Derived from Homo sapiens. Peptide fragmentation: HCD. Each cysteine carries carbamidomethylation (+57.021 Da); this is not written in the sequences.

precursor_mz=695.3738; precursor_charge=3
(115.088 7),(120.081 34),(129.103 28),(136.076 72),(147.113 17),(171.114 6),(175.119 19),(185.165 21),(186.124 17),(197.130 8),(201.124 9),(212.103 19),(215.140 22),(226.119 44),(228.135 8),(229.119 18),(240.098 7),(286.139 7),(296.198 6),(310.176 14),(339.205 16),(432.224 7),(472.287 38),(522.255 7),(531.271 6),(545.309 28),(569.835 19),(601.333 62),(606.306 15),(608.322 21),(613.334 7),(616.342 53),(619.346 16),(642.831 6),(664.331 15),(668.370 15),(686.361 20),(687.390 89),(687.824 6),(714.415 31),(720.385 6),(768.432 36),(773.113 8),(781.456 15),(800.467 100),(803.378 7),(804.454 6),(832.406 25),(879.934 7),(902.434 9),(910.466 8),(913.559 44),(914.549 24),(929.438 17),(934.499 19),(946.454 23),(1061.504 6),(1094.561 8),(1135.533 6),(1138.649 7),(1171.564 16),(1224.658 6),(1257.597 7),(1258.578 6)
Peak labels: y1 +R at 175.12 | y3 +QE at 432.22 | y4 +L at 545.31 | y5 +A at 616.34 | y6 +A at 687.39 | y7 +L at 800.47 | y8 +I at 913.56 | y10 +PQ at 1138.65 | y10++ at 569.84 | b2 +LT at 215.14 | b7 at 832.41 | b8 +N at 946.45 | b10 +PQ at 1171.56 | b2-H2O at 197.13 | b3-H2O at 296.20 | b8-NH3 at 929.44 | internal PQI at 339.21
Peptide call: LTVQMMQNPQILAALQER (very high, 99%)
PTMs: none
Formula: C89H154N26O27S2
Precursor error: +3.7 ppm
Intensity explained: 39%
Protein: Nucleosome assembly protein 1-like 1 (NAP1L1, P55209)
Location: 38-55